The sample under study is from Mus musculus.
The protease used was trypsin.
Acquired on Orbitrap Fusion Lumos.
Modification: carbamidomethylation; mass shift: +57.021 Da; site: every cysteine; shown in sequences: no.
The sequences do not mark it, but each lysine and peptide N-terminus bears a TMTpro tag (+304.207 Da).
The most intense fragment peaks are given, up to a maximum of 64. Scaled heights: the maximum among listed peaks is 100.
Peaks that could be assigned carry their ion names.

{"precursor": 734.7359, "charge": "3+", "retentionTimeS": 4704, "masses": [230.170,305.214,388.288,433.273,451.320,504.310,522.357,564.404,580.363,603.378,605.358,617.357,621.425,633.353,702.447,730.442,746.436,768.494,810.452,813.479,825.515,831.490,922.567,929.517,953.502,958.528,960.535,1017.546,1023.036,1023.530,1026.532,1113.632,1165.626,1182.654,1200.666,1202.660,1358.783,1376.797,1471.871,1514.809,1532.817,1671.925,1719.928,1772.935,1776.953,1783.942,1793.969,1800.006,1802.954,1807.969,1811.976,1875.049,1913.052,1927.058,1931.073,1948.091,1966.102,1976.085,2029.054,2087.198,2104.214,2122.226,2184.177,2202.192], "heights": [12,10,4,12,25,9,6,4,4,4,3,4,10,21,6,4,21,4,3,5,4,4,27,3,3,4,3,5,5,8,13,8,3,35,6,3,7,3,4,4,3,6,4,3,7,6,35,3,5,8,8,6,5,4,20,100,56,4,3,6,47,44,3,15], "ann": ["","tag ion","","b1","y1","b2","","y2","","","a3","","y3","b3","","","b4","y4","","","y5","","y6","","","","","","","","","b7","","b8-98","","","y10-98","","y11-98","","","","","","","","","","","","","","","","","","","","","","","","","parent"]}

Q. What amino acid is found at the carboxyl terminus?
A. Residue: lysine (K).

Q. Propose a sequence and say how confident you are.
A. QAELPNRS[+79.9663]PGFGIK (0.99)

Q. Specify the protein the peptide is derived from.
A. Pre-mRNA-processing factor 40 homolog B (Prpf40b, Q80W14), residues 824 to 837.